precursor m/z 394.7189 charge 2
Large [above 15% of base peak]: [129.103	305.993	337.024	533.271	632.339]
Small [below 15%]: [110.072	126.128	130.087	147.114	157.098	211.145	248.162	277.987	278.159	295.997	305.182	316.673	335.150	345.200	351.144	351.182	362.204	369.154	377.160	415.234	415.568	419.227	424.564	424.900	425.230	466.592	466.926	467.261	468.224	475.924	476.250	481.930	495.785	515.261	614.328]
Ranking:
- GVVGGGGGTK, probability 90%
Chemical formula: C32H57N11O12
Theoretical neutral mass: 787.4188 Da
Matched intensity: 47%
Bonds covered: 8 of 9
Neutral mass: 787.423 Da
Ion assignments: 129.103 = a2; 130.087 = y1-17; 147.114 = y1; 157.098 = b2; 248.162 = y2; 305.182 = y3; 316.673 = y8^2; 362.204 = y4; 419.227 = y5; 476.250 = y6; 515.261 = y7-18; 533.271 = y7; 614.328 = y8-18; 632.339 = y8

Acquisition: Origin (species): Homo sapiens. Protein digestion was performed with trypsin. The spectra were recorded with HCD fragmentation.